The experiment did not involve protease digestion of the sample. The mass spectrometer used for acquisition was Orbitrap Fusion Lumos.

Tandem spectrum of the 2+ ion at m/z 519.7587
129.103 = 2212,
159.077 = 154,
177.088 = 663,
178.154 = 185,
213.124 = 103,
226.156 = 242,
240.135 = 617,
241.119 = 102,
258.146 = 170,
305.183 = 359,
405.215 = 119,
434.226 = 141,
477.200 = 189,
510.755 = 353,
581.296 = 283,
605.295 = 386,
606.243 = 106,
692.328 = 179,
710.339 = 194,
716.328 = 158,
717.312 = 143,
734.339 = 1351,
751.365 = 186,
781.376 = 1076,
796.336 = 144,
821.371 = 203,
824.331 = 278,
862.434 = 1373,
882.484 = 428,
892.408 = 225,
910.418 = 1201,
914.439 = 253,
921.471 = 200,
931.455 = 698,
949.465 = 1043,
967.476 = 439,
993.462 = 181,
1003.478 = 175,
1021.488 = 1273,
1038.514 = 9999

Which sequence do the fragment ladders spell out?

Since the precursor at m/z 519.7587 has charge 2+, its neutral mass is 1037.503 Da.

y ladder (C-terminus first), start = water + proton (19.018):
y2 177.088: +158.070 = a gap that may be A + S, or G + T (this step gives no order)
y3 305.183: +128.095 = K
y4 434.226: +129.043 = E
y5 581.296: +147.070 = F
y6 710.339: +129.043 = E
y7 781.376: +71.037 = A
y8 910.418: +129.042 = E
Delta (MH+ - last y): 128.09 = K

b series, read from the N-terminus, starting from a proton (1.007):
b2 258.146: +257.139 = a gap that may be E + K, or R + T (this step gives no order)
b 605.295: +347.149 = a gap of unknown composition
b 734.339: +129.044 = E
b 862.434: +128.095 = K
b 949.465: +87.031 = S
Beyond the last b ion, up to the whole peptide (MH+, less water): 71.03 = A

The matched sequence, KEAEFEKSA, has a theoretical mass of 1037.503 Da.

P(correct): 0.99
Annotation:
  159.077 y2-H2O
  177.088 y2
  240.135 b2-H2O
  241.119 b2-NH3
  258.146 b2
  305.183 y3
  405.215 internal FEK
  434.226 y4
  477.200 internal EAEF
  510.755 p-H2O++
  581.296 y5
  605.295 b5
  692.328 y6-H2O
  710.339 y6
  716.328 b6-H2O
  717.312 b6-NH3
  734.339 b6
  781.376 y7
  862.434 b7
  892.408 y8-H2O
  910.418 y8
  921.471 a8
  931.455 b8-H2O
  949.465 b8
  1038.514 p